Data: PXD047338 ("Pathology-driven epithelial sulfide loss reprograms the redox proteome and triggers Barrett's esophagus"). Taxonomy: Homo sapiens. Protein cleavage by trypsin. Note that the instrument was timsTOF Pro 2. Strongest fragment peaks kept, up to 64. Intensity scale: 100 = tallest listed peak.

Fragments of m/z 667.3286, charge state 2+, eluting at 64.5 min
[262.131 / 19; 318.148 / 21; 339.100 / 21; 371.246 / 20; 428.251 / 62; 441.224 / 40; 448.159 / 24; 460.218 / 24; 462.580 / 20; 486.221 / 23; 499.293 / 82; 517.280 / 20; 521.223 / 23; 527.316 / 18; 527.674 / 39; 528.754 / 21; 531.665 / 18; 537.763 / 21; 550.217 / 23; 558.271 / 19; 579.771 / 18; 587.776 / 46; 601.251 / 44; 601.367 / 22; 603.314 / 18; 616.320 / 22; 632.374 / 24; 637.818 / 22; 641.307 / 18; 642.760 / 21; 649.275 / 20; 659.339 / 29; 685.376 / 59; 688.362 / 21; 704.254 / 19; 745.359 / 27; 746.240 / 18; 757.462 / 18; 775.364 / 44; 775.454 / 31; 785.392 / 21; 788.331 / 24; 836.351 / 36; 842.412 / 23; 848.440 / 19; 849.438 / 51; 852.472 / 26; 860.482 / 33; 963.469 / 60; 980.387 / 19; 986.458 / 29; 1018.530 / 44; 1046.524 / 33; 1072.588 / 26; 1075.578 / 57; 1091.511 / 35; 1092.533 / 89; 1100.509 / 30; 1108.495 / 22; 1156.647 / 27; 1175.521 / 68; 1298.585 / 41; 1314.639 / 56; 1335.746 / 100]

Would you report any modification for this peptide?
None to report.

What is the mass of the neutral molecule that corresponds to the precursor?
M = (m/z − 1.00728) × 2 = 1332.643 Da.

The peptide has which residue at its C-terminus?
That is arginine (R).

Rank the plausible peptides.
IEQDYWQVPR
Posterior probability: 99%

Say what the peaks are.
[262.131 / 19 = ?; 318.148 / 21 = ?; 339.100 / 21 = ?; 371.246 / 20 = y3; 428.251 / 62 = ?; 441.224 / 40 = ?; 448.159 / 24 = ?; 460.218 / 24 = ?; 462.580 / 20 = ?; 486.221 / 23 = b4; 499.293 / 82 = y4; 517.280 / 20 = ?; 521.223 / 23 = ?; 527.316 / 18 = ?; 527.674 / 39 = ?; 528.754 / 21 = ?; 531.665 / 18 = ?; 537.763 / 21 = y8-NH3++; 550.217 / 23 = ?; 558.271 / 19 = ?; 579.771 / 18 = ?; 587.776 / 46 = ?; 601.251 / 44 = ?; 601.367 / 22 = ?; 603.314 / 18 = ?; 616.320 / 22 = ?; 632.374 / 24 = ?; 637.818 / 22 = ?; 641.307 / 18 = ?; 642.760 / 21 = ?; 649.275 / 20 = b5; 659.339 / 29 = ?; 685.376 / 59 = y5; 688.362 / 21 = ?; 704.254 / 19 = ?; 745.359 / 27 = ?; 746.240 / 18 = ?; 757.462 / 18 = ?; 775.364 / 44 = ?; 775.454 / 31 = ?; 785.392 / 21 = ?; 788.331 / 24 = ?; 836.351 / 36 = ?; 842.412 / 23 = ?; 848.440 / 19 = y6; 849.438 / 51 = ?; 852.472 / 26 = ?; 860.482 / 33 = ?; 963.469 / 60 = y7; 980.387 / 19 = ?; 986.458 / 29 = ?; 1018.530 / 44 = ?; 1046.524 / 33 = ?; 1072.588 / 26 = ?; 1075.578 / 57 = ?; 1091.511 / 35 = y8; 1092.533 / 89 = ?; 1100.509 / 30 = ?; 1108.495 / 22 = ?; 1156.647 / 27 = ?; 1175.521 / 68 = ?; 1298.585 / 41 = ?; 1314.639 / 56 = ?; 1335.746 / 100 = ?]